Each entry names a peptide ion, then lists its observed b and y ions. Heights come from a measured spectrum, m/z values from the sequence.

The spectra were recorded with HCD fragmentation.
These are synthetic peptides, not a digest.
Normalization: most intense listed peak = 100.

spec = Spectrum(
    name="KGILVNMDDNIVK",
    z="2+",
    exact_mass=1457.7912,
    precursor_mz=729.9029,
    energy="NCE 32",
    mz=[1100.541,948.445,246.181,1047.514,147.113,1213.625,511.360,299.208,1160.598,412.292,1330.703,986.498,473.308,588.335,1312.693,834.403,871.471,186.124,550.774,756.444,703.362,625.403,607.316,1273.682,359.265,493.752,436.239,656.850],
    intensity=[100,78,71,62,59,55,53,46,46,45,32,32,30,22,19,18,18,14,13,12,12,9,9,7,7,3,2,2],
    label=["b10","y8","y2","y9","y1","b11","b5","b3","y10","b4","y12","b9","y4","y5","b12","y7","b8","b2","b10++","b7","y6","b6","b11++","y11","y3","b9++","b8++","b12++"]
)

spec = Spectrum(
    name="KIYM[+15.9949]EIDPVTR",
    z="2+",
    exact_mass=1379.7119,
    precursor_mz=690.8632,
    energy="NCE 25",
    mz=[472.288,909.439,1139.540,570.274,587.315,700.399,829.441,242.186,976.477,1252.624,175.119,405.250,681.328,794.412,626.816,488.742,276.167,552.285,1105.560,1206.608,503.749,553.284,375.235,603.807,455.223],
    intensity=[100,43,17,13,8,8,8,7,6,5,5,4,4,3,3,2,2,1,1,1,1,1,1,1,1],
    label=["y4","b7","y9","y9++","y5","y6","y7","b2","y8","y10","y1","b3","b5","b6","y10++","y8++","y2","b4","b9","b10","b8++","b9++","y3","b10++","b7++"]
)

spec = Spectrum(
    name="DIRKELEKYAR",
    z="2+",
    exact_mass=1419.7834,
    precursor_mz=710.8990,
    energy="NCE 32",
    mz=[653.385,175.119,537.314,1036.579,779.441,596.844,588.325,385.219,884.484,908.484,642.357,623.843,1246.679,409.219,666.357,518.793,1012.579,513.314,246.156,1175.642,506.793,229.118,755.441],
    intensity=[100,8,5,4,3,3,3,3,2,2,2,1,1,1,1,1,1,1,1,1,1,1,1],
    label=["y10++","y1","y4","y8","y6","y9++","b9++","b3","b7","y7","b5","b10++","b10","y3","y5","y8++","b8","b4","y2","b9","b8++","b2","b6"]
)

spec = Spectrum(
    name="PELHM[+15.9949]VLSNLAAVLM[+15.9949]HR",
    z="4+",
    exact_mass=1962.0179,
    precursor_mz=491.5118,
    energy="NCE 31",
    mz=[519.258,742.403,572.297,671.366,575.800,459.213,175.119,611.318,312.644,813.440,336.187,564.303,462.236,362.178,418.720,477.246,371.705,239.126],
    intensity=[100,78,71,53,45,40,28,27,26,24,23,21,21,21,19,17,16,14],
    label=["b9++","y6","y4","y5","b10++","y3","y1","b11++","b5++","y7","y5++","y10++","b8++","b6++","b7++","b4","y6++","b4++"]
)

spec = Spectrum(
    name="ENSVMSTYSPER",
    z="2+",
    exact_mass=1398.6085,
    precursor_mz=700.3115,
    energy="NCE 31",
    mz=[970.430,839.389,752.357,488.246,651.310,1156.530,1069.498,401.214,331.125,244.093,175.119,430.193,561.234,304.162,485.719],
    intensity=[100,77,24,21,21,20,17,16,15,11,8,4,1,1,1],
    label=["y8","y7","y6","y4","y5","y10","y9","y3","b3","b2","y1","b4","b5","y2","y8++"]
)